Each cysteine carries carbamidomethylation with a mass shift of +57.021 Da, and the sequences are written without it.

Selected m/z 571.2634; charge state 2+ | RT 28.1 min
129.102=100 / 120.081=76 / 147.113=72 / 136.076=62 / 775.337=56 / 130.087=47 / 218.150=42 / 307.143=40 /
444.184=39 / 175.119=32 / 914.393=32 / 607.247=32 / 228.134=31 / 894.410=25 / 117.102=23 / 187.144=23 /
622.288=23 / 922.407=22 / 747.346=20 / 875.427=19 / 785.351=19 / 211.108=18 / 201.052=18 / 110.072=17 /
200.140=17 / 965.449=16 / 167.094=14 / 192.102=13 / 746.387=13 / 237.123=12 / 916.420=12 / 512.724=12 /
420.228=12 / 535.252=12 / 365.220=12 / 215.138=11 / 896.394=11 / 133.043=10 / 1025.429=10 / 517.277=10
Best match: VQEYSDICK
Posterior probability: 0.99
PTMs: only the fixed ones | Chemical formula: C48H76N12O18S | Calculated monoisotopic mass: 1140.5121 Da | Mass error: +0.1 ppm | Intensity explained: 48% | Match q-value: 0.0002 | Protein: 12 kDa hemolymph protein e (Q7YWD4) | Species: Tenebrio molitor | Precursor neutral mass: 1140.512 Da | Order not shown by the fragments: V1-Q2
Peaks accounted for:
ion	m/z
y1-H2O	129.102
y1-NH3	130.087
C(cam) immonium	133.043
Y immonium	136.076
y1	147.113
a2	200.140
b2-NH3	211.108
b2	228.134
y2	307.143
y3	420.228
y8-H2O(2+)	512.724
y4	535.252
y5	622.288
y6	785.351
y7	914.393
y8-NH3	1025.429
Probable second peptide in the scan: RGDDYPAFAK (2+), giving y2 218.150, y3 365.220, b4 444.184, b5 607.247, b7 775.337, b8 922.407

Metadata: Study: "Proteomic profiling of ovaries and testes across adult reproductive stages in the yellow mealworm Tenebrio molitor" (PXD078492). The sample is from Tenebrio molitor. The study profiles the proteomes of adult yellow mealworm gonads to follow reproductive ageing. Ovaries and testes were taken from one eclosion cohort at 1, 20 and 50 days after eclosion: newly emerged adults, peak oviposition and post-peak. Sample details: material: ovary; time: 1 days post-eclosion. Protein digestion was performed with trypsin. Which instrument and fragmentation? Q Exactive HF and HCD.